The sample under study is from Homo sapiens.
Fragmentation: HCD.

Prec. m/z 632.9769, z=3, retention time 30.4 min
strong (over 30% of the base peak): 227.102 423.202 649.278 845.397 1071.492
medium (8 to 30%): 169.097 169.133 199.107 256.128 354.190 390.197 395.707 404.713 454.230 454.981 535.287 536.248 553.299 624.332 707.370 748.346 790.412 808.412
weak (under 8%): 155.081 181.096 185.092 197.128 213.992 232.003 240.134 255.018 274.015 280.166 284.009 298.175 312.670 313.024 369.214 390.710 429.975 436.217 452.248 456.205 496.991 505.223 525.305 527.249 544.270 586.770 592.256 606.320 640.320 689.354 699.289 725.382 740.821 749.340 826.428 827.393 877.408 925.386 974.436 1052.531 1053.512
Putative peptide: PASPTVATTPEPVGSDAGDK (prob. 0.99)
Formula: C80H129N21O32; Calculated monoisotopic mass: 1895.9113 Da; Mass error: -1.3 ppm; Matched intensity: 78%; Cleavages seen: 14 of 19; Protein: DNA (cytosine-5)-methyltransferase 3A (DNMT3A, Q9Y6K1); Protein positions: 253-272; Organism: Homo sapiens; Order taken from the database: P1-A2, P4-T5, A17-K20
Explained peaks: 390.197 = y(4), 505.223 = y(5) +D, 592.256 = y(6) +S, 649.278 = y(7) +G, 748.346 = y(8) +V, 845.397 = y(9) +P, 423.202 = y(9)(2+), 974.436 = y(10) +E, 1071.492 = y(11) +P, 536.248 = y(11)(2+), 586.770 = y(12)(2+) +T, 169.097 = b(2) +PA, 256.128 = b(3) +S, 454.230 = b(5) +PT, 553.299 = b(6) +V, 624.332 = b(7) +A, 725.382 = b(8) +T, 826.428 = b(9) +T, 1052.531 = b(11) +PE, 827.393 = y(9)-18, 527.249 = y(11)-18(2+), 436.217 = b(5)-18, 535.287 = b(6)-18, 606.320 = b(7)-18, 707.370 = b(8)-18, 808.412 = b(9)-18, 525.305 = a(6), 169.133 = int(PV-28), 181.096 = int(PT-18), 185.092 = int(SP), 197.128 = int(PV), 199.107 = int(PT), 227.102 = int(PE), 280.166 = int(PTV-18), 298.175 = int(PTV), 369.214 = int(PTVA), 456.205 = int(PVGSD)